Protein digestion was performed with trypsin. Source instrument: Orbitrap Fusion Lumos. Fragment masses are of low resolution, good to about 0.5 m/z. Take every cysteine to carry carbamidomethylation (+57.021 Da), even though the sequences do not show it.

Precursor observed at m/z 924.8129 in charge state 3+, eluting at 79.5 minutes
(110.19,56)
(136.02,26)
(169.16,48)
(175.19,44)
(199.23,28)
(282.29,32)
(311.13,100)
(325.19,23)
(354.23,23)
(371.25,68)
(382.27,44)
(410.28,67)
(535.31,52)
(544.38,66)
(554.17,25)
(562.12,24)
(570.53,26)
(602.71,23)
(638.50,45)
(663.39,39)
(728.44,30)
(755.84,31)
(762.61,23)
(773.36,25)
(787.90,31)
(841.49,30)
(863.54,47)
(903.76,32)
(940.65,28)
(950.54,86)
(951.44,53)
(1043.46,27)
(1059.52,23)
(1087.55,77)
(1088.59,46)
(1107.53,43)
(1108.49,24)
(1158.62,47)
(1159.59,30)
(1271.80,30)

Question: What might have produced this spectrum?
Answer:
* (pyro)-QAQVVM(ox)HDQAPALIIAHSTVYEPVR (prob. 0.99)

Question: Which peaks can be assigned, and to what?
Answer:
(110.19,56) [immonium H]
(136.02,26) [immonium Y]
(169.16,48) [?]
(175.19,44) [y1]
(199.23,28) [?]
(282.29,32) [?]
(311.13,100) [b3]
(325.19,23) [?]
(354.23,23) [y3-NH3]
(371.25,68) [y3]
(382.27,44) [?]
(410.28,67) [b4]
(535.31,52) [?]
(544.38,66) [y9++]
(554.17,25) [b10++]
(562.12,24) [?]
(570.53,26) [?]
(602.71,23) [?]
(638.50,45) [b12++]
(663.39,39) [y5]
(728.44,30) [?]
(755.84,31) [?]
(762.61,23) [y6]
(773.36,25) [?]
(787.90,31) [?]
(841.49,30) [?]
(863.54,47) [y7]
(903.76,32) [?]
(940.65,28) [?]
(950.54,86) [y8]
(951.44,53) [y8 isotope]
(1043.46,27) [?]
(1059.52,23) [y19++]
(1087.55,77) [y9]
(1088.59,46) [y9 isotope]
(1107.53,43) [b10]
(1108.49,24) [b10 isotope]
(1158.62,47) [y10]
(1159.59,30) [y10 isotope]
(1271.80,30) [y11]

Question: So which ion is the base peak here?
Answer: m/z 311.13 is b3: the first 3 residues (QAQ), charge 1+.

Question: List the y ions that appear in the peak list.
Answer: y1, y3, y5, y6, y7, y8, y9, y10, y11 and y19.